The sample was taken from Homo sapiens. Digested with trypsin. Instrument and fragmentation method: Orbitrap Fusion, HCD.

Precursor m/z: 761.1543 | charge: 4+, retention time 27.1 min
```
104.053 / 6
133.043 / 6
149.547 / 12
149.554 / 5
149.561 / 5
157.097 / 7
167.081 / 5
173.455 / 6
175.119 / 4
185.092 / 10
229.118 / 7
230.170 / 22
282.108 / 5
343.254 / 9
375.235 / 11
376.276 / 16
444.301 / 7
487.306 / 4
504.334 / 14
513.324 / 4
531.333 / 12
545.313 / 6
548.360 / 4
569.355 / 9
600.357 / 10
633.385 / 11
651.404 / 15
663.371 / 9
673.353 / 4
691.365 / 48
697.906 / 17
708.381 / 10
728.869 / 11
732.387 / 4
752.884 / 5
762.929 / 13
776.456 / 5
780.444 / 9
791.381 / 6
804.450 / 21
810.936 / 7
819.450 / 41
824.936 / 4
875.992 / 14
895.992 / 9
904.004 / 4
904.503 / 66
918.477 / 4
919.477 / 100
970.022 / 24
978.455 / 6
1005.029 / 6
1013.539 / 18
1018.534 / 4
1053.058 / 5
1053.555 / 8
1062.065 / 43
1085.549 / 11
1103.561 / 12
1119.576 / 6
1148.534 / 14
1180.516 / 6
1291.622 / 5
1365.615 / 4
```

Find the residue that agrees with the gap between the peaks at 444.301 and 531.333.
The difference is 87.032, which corresponds to serine (S), residue mass 87.032.

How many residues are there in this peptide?
Residues: 20.

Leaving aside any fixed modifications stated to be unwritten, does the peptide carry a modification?
Yes: a TMT 6/10/11-plex tag on the N-terminus, carbamidomethylation on C4, a TMT 6/10/11-plex tag on K16 and a TMT 6/10/11-plex tag on K20.

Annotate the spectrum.
376.276 [y1 +K[TMT6plex]], 504.334 [y2 +Q], 651.404 [y3 +F], 780.444 [y4 +E], 569.355 [y5^2 +K[TMT6plex]], 633.385 [y6^2 +Q], 697.906 [y7^2 +E], 819.450 [y9^2 +NE], 875.992 [y10^2 +L], 904.503 [y11^2 +G], 970.022 [y12^2 +M], 1013.539 [y13^2 +S], 1062.065 [y14^2 +P], 708.381 [y14^3], 1119.576 [y15^2 +D], 343.254 [b1 +[TMT6plex]-L], 444.301 [b2 +T], 531.333 [b3 +S], 691.365 [b4 +C[Carbamidomethyl]], 804.450 [b5 +I], 919.477 [b6 +D], 1103.561 [b8 +PS], 1291.622 [b10 +MG], 487.306 [y2-NH3], 810.936 [y9-NH3^2], 895.992 [y11-NH3^2], 1005.029 [y13-NH3^2], 1053.058 [y14-H2O^2], 1053.555 [y14-NH3^2], 513.324 [b3-H2O], 673.353 [b4-H2O], 1085.549 [b8-H2O], 663.371 [a4], 776.456 [a5], 157.097 [internal PS-CO], 167.081 [internal PS-H2O], 185.092 [internal PS], 229.118 [internal ID], 104.053 [immonium M], 133.043 [immonium C(cam)], 230.170 [intact tag]

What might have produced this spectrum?
[TMT6plex]-LTSC[Carbamidomethyl]IDPSMGLNEEQK[TMT6plex]EFQK[TMT6plex]
Est. probability: 99%

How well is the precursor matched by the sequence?
By calculation the m/z is 761.1527, which means an error of +2.1 ppm.

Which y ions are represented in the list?
y1, y2, y3, y4, y5, y6, y7, y9, y10, y11, y12, y13, y14 and y15.

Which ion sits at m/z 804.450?
The m/z 804.450 peak is b5, meaning the first 5 residues (LTSCI), charge 1+.